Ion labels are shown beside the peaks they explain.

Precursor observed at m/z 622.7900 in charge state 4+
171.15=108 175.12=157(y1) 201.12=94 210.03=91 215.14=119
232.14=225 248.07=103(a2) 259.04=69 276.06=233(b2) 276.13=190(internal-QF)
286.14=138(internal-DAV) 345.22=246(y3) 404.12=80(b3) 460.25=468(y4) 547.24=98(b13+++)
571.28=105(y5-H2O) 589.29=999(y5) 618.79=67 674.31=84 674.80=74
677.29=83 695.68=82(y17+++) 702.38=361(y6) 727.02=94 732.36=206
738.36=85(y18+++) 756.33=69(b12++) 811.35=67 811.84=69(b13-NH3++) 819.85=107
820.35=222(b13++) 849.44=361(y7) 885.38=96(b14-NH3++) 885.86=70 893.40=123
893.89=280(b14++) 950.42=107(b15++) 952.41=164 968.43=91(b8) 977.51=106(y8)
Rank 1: DC(cam)QLN(deam)AHKDHQYQFLEDAVR
ID confidence: tentative
Other possibilities: DC(cam)QLNAHKDHQ(deam)YQFLEDAVR [speculative]
Too few site-determining ions to place the modification firmly.
Taxon: Homo sapiens

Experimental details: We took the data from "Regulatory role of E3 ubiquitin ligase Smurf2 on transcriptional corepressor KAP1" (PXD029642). The sample originates from Homo sapiens. The protease here was trypsin. Setup: Q Exactive, HCD.